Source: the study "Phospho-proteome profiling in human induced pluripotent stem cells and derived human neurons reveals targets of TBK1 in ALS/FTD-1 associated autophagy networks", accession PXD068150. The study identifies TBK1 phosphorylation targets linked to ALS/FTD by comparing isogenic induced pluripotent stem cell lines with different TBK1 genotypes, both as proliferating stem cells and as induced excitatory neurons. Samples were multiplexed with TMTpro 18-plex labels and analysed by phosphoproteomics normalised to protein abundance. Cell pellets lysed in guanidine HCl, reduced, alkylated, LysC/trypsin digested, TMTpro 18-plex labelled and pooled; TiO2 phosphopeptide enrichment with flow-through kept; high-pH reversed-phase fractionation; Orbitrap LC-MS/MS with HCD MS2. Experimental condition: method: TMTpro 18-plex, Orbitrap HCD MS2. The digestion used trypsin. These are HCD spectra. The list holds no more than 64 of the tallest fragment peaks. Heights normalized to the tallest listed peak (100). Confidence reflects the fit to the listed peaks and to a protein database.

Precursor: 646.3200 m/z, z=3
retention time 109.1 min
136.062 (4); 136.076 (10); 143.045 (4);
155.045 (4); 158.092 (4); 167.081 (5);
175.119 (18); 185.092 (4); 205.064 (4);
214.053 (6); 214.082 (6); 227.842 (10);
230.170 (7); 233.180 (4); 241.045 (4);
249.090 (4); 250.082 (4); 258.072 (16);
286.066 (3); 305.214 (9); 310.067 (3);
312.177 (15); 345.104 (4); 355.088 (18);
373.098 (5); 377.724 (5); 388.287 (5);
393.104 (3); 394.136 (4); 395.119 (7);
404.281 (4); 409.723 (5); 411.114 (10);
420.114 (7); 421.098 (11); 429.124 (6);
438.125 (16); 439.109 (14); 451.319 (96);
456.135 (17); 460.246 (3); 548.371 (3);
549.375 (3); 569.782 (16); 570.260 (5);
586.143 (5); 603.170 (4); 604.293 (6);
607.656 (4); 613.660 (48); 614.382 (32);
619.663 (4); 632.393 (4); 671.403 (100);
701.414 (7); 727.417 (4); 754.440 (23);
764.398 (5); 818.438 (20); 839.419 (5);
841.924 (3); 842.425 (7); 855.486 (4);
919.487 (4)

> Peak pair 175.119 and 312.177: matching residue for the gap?
The gap equals 137.058 and corresponds to histidine (H), which has a residue mass of 137.059.

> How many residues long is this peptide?
The peptide has 13 residues.

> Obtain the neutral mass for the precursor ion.
Subtract 1.00728 from the m/z and multiply the result by 3: 1935.938 Da.

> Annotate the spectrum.
mz,ion
158.092,y1-NH3
175.119,y1
305.214,cleaved tag
312.177,y2
404.281,b1
569.782,y9++
570.260,y4
604.293,y10-H3PO4++
613.660,parent-H3PO4+++
614.382,b3-H2O
632.393,b3
701.414,b4-H3PO4
764.398,b11-H3PO4++

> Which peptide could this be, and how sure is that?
{"(tmtpro)-VLDS(ph)PSRLDEEHR": "high"}